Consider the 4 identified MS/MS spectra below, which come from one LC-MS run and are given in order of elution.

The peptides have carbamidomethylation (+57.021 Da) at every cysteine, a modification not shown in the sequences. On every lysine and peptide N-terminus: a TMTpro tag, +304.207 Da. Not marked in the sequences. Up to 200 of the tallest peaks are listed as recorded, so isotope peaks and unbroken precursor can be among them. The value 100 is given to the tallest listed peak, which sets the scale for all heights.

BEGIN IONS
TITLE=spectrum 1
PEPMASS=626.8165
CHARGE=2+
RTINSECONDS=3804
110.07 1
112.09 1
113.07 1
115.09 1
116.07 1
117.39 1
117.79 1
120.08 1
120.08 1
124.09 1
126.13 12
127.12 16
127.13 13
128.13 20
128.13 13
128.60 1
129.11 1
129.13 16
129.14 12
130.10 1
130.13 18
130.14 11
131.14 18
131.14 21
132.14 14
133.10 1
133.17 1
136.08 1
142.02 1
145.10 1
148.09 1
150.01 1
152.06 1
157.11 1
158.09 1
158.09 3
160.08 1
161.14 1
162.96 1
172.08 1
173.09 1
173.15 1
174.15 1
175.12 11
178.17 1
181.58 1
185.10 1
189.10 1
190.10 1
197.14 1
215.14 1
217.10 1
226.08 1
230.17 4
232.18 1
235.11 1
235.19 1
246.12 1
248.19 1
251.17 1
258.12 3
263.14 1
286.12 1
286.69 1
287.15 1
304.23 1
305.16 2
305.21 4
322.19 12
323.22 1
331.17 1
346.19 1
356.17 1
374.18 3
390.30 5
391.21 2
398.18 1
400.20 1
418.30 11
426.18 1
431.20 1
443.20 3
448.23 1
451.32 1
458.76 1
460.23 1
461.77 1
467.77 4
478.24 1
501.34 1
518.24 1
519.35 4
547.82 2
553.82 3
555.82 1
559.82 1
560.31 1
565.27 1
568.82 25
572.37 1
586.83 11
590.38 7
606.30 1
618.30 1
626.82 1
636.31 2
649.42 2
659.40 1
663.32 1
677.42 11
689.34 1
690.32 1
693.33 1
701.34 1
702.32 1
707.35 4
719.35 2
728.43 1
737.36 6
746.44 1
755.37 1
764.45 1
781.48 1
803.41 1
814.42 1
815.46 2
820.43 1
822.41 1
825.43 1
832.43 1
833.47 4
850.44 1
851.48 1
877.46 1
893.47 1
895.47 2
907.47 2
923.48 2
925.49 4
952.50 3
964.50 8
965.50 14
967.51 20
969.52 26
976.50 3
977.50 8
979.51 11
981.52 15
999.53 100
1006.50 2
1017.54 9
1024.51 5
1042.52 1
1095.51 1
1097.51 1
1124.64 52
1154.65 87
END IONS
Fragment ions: 112.09 = imm(R-NH3); 120.08 = imm(F); 126.13 = reporter; 127.12 = reporter; 127.13 = reporter; 128.13 = reporter; 128.13 = reporter; 129.11 = imm(R); 129.13 = reporter; 129.14 = reporter; 130.13 = reporter; 130.14 = reporter; 131.14 = reporter; 131.14 = reporter; 132.14 = reporter; 157.11 = y1-H2O; 158.09 = y1-NH3; 175.12 = y1; 305.16 = y2-NH3; 305.21 = tag ion; 322.19 = y2; 390.30 = a1; 391.21 = y3-H3PO4; 418.30 = b1; 478.24 = y4-H3PO4; 501.34 = b2-H2O; 519.35 = b2; 565.27 = y5-H3PO4; 572.37 = b3-H2O; 590.38 = b3; 618.30 = precursor-NH3^2; 626.82 = precursor^2; 636.31 = y6-H3PO4; 649.42 = a4; 659.40 = b4-H2O; 677.42 = b4; 737.36 = y7-H3PO4; 746.44 = b5-H2O; 764.45 = b5; 833.47 = b6-H3PO4
Suggested sequence: ITASSS[Phospho]FR (0.85); alternatively ITASS[Phospho]SFR (0.15)
Too few site-determining ions to place the modification firmly.
Chemical formula: C45[13C]7H87N12[15N]2O19P
Bonds covered: 7 of 7
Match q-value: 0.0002
Organism: Mus musculus
Measured neutral mass: 1251.618 Da
Residues the ladder does not order: none

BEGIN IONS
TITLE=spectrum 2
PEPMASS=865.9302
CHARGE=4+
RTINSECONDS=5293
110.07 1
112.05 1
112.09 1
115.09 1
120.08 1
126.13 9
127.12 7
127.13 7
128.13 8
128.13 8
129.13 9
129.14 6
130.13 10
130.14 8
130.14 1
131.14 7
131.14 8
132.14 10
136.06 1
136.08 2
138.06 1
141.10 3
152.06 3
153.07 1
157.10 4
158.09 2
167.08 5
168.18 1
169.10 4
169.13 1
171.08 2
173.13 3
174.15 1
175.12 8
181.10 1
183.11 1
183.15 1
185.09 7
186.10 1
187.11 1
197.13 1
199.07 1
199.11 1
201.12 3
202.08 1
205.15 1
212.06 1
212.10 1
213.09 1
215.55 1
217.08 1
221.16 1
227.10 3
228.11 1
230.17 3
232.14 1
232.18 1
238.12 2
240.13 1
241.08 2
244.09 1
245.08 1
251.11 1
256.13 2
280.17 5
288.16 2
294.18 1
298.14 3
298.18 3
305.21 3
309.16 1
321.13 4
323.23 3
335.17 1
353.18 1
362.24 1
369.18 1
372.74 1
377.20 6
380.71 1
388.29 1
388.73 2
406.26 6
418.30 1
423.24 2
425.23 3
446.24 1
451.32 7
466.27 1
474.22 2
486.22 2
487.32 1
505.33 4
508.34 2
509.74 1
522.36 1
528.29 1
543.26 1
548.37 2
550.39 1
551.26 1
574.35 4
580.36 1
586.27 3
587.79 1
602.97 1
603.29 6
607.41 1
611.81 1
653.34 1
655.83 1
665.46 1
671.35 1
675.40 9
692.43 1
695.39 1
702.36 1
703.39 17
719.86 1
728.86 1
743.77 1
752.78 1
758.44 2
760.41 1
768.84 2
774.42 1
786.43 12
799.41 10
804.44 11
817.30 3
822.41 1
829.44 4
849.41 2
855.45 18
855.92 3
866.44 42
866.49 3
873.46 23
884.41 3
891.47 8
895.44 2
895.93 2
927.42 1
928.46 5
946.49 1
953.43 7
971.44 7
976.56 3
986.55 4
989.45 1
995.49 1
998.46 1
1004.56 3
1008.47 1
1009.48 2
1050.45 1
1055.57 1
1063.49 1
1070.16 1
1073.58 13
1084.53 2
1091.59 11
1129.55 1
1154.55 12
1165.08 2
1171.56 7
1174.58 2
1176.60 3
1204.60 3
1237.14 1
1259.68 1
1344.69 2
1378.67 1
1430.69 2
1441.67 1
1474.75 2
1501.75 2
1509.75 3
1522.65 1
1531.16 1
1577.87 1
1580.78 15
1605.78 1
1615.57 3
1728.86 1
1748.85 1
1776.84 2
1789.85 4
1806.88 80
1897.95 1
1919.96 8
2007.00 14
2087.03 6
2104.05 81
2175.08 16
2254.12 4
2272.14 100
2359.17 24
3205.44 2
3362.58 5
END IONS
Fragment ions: 112.09 = imm(R-NH3); 126.13 = reporter; 127.12 = reporter; 127.13 = reporter; 128.13 = reporter; 128.13 = reporter; 129.13 = reporter; 129.14 = reporter; 130.13 = reporter; 130.14 = reporter; 130.14 = reporter; 131.14 = reporter; 131.14 = reporter; 132.14 = reporter; 141.10 = internal PA-CO; 157.10 = internal SP-CO; 158.09 = y1-NH3; 167.08 = internal SP-H2O; 169.10 = internal PA; 169.13 = internal PV-CO; 173.13 = internal SL-CO; 175.12 = y1; 183.11 = internal SL-H2O; 185.09 = internal SP; 186.10 = internal SP+i; 197.13 = internal PV; 199.11 = internal PE-CO; 201.12 = internal SL; 227.10 = internal PE; 228.11 = internal PE+i; 238.12 = internal SPA-H2O; 256.13 = internal SPA; 280.17 = internal LSP-H2O; 288.16 = internal SLS; 294.18 = internal PVP; 298.14 = internal PEA; 298.18 = internal LSP; 305.21 = tag ion; 353.18 = internal SPAP; 369.18 = internal PEAA; 377.20 = y3; 406.26 = b1; 466.27 = internal PAPSL; 487.32 = b2-H2O; 505.33 = b2; 574.35 = b3-H3PO4; 586.27 = y5-NH3; 602.97 = y16^3; 603.29 = y5; 653.34 = internal PEAAQR; 655.83 = y11^2; 702.36 = y6; 703.39 = b4-H3PO4; 719.86 = y12^2; 799.41 = y7; 804.44 = b5-H3PO4; 884.41 = b5-H2O; 891.47 = b6-H3PO4; 928.46 = y8; 971.44 = b6-H2O; 989.45 = b6; 995.49 = y18-NH3^2; 1004.56 = b7-H3PO4; 1084.53 = b7-H2O; 1091.59 = b8-H3PO4; 1154.55 = y10; 1171.56 = b8-H2O; 1259.68 = b10-H3PO4; 1509.75 = y13; 1580.78 = y14; 1789.85 = y16-NH3; 1806.88 = y16; 1919.96 = y17; 2007.00 = y18; 2087.03 = y19-NH3; 2104.05 = y19; 2175.08 = y20; 2254.12 = y21-H2O; 2272.14 = y21; 2359.17 = y22
Suggested sequence: TVS[Phospho]ETSLSPAPSLPEAAQRPEEPVPEAMR (0.95)
Chemical formula: C139[13C]7H240N37[15N]2O53PS
Bonds covered: 21 of 28
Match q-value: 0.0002
Organism: Mus musculus
Measured neutral mass: 3459.692 Da
Residues the ladder does not order: S3-S6, P14-E15, P20-E21, P25-E26, A27-M28

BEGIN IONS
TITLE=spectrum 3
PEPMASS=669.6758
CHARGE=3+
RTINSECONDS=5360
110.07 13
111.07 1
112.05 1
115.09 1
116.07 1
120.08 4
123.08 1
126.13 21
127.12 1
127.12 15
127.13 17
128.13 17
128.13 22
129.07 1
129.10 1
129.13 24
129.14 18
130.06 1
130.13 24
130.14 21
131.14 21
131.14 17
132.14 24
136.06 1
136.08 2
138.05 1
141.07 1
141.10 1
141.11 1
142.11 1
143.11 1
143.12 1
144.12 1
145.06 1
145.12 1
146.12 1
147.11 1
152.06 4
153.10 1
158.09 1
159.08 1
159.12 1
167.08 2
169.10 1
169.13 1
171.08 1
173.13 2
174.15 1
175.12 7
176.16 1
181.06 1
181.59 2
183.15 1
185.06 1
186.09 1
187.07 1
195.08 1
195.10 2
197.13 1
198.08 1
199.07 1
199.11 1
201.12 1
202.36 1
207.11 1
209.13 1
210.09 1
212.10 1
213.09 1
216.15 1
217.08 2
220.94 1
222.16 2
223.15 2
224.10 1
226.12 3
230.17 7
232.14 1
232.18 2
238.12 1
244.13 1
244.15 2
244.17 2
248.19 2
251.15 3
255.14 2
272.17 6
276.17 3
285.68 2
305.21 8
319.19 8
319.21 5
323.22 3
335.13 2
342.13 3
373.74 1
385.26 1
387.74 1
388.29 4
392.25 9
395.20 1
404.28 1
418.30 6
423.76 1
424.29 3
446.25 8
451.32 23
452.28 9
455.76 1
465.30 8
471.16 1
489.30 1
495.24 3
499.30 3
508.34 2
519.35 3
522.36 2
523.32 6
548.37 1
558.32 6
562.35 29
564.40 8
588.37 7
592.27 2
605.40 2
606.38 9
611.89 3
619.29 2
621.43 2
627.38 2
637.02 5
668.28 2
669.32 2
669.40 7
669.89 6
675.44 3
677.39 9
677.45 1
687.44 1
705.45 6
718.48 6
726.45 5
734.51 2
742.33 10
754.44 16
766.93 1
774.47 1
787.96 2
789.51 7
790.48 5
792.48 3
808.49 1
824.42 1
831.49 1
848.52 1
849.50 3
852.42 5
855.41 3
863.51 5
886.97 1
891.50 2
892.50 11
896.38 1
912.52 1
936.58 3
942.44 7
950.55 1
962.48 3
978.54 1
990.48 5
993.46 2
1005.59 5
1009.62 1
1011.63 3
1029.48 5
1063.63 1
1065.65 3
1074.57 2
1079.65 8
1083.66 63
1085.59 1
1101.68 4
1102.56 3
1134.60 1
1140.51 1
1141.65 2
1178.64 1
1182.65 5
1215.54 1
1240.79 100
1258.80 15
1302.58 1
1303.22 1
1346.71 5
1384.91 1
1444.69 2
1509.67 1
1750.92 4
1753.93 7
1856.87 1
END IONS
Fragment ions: 126.13 = reporter; 127.12 = reporter; 127.12 = reporter; 127.13 = reporter; 128.13 = reporter; 128.13 = reporter; 129.13 = reporter; 129.14 = reporter; 130.13 = reporter; 130.14 = reporter; 131.14 = reporter; 131.14 = reporter; 132.14 = reporter; 136.08 = imm(Y); 158.09 = y1-NH3; 175.12 = y1; 255.14 = y2-NH3; 272.17 = y2; 305.21 = tag ion; 385.26 = y3; 418.30 = b1; 499.30 = y4; 519.35 = b2; 588.37 = b3-H2O; 606.38 = b3; 637.02 = precursor-H3PO4^3; 677.45 = a4; 687.44 = b4-H2O; 705.45 = b4; 742.33 = y5; 774.47 = b5-H2O; 792.48 = b5; 831.49 = b6-H2O; 849.50 = b6; 855.41 = y6; 942.44 = y7; 950.55 = a7; 978.54 = b7; 1029.48 = y8; 1134.60 = b9-H2O; 1140.51 = y9-H2O; 1215.54 = y10; 1302.58 = y11
Suggested sequence: LTSVSGESSLY[Phospho]NLPR (0.90)
Chemical formula: C78[13C]7H141N20[15N]2O31P
Bonds covered: 14 of 14
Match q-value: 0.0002
Organism: Mus musculus
Measured neutral mass: 2006.006 Da
Residues the ladder does not order: none

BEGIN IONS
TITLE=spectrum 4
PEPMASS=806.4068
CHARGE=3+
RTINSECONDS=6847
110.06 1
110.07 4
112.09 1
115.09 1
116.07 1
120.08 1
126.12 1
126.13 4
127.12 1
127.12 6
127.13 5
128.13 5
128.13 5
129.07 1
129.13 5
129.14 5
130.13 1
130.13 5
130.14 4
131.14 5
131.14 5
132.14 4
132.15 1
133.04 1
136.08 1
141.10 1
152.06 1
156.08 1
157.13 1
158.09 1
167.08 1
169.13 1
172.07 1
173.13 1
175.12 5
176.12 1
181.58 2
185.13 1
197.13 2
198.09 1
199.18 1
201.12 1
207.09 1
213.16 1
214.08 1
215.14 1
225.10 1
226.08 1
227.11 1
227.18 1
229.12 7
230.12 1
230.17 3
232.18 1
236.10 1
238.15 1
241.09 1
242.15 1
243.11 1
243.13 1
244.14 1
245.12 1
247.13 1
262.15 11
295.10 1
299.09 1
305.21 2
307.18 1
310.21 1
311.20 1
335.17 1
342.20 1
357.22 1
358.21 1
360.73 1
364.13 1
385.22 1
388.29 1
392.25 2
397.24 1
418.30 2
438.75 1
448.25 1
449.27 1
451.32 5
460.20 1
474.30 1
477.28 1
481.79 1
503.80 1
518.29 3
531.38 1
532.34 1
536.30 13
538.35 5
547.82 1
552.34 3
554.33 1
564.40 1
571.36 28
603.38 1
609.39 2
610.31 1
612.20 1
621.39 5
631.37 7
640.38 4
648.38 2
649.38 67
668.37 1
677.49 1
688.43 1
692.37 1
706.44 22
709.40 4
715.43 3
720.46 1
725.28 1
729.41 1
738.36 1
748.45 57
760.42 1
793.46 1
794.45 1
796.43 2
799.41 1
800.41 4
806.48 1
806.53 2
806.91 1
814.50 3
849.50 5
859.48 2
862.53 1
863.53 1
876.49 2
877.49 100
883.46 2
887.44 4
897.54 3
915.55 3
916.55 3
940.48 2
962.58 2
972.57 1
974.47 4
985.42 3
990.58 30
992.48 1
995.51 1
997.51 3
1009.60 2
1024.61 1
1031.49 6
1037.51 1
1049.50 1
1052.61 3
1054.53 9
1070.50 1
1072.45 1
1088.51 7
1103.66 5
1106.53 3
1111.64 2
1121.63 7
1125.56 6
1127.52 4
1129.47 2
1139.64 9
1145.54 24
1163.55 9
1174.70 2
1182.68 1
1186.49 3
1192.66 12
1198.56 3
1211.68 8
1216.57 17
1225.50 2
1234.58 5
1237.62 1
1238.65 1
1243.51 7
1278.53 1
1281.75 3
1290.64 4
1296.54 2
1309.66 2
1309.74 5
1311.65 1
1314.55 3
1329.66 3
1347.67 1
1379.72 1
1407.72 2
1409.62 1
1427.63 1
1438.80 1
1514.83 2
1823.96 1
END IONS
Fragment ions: 112.09 = imm(R-NH3); 126.12 = reporter; 126.13 = reporter; 127.12 = reporter; 127.12 = reporter; 127.13 = reporter; 128.13 = reporter; 128.13 = reporter; 129.07 = internal AG; 129.13 = reporter; 129.14 = reporter; 130.13 = reporter; 130.13 = reporter; 130.14 = reporter; 131.14 = reporter; 131.14 = reporter; 132.14 = reporter; 132.15 = reporter; 133.04 = imm(C(cam)); 157.13 = internal LA-CO; 158.09 = y1-NH3; 169.13 = internal PV-CO; 172.07 = internal GGG; 173.13 = internal SI-CO; 175.12 = y1; 176.12 = y1+i; 185.13 = internal LA; 197.13 = internal PV; 199.18 = internal LL-CO; 201.12 = internal SI; 213.16 = internal IV; 215.14 = internal EL-CO; 227.18 = internal LL; 229.12 = internal VE; 230.12 = internal VE+i; 242.15 = internal LAG; 243.11 = internal AGGG; 243.13 = internal EL; 244.14 = y2-H2O; 245.12 = y2-NH3; 262.15 = y2; 305.21 = tag ion; 310.21 = internal PVL; 342.20 = internal IVE; 357.22 = y3-H2O; 358.21 = y3-NH3; 364.13 = internal S[Phospho]PV; 392.25 = b1; 397.24 = internal PVLS; 449.27 = b2; 474.30 = y4; 518.29 = b3-H2O; 536.30 = b3; 554.33 = y5-NH3; 571.36 = y5; 621.39 = a4; 631.37 = b4-H2O; 640.38 = y6-H3PO4; 649.38 = b4; 720.46 = a5; 738.36 = y6; 748.45 = b5; 800.41 = precursor-H2O^3; 849.50 = a6; 859.48 = b6-H2O; 877.49 = b6; 887.44 = y8-H3PO4; 962.58 = a7; 972.57 = b7-H2O; 974.47 = y9-H3PO4; 985.42 = y8; 990.58 = b7; 1031.49 = y10-H3PO4; 1072.45 = y9; 1088.51 = y11-H3PO4; 1103.66 = b8; 1129.47 = y10; 1145.54 = y12-H3PO4; 1174.70 = b9; 1186.49 = y11; 1216.57 = y13-H3PO4; 1225.50 = y12-H2O; 1243.51 = y12; 1296.54 = y13-H2O; 1314.55 = y13; 1329.66 = y14-H3PO4; 1409.62 = y14-H2O; 1427.63 = y14
Suggested sequence: SGSIVELLAGGGSSCS[Phospho]PVLSR (0.99)
Chemical formula: C92[13C]7H171N26[15N]2O37PS
Bonds covered: 18 of 20
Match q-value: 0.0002
Organism: Mus musculus
Measured neutral mass: 2416.199 Da
Residues the ladder does not order: S14-C15, V18-L19

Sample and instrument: Species sampled: Mus musculus. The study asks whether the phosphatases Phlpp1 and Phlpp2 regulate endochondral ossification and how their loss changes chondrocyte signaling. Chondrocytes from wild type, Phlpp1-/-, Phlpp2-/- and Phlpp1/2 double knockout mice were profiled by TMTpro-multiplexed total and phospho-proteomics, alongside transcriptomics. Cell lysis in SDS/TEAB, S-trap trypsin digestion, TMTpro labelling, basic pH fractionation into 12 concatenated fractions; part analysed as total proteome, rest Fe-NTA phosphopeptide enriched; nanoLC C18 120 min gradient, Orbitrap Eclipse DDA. Experimental condition: material: chondrocytes; extract: phosphopeptide enriched (Fe-NTA); fraction: 10. Cleaved with trypsin.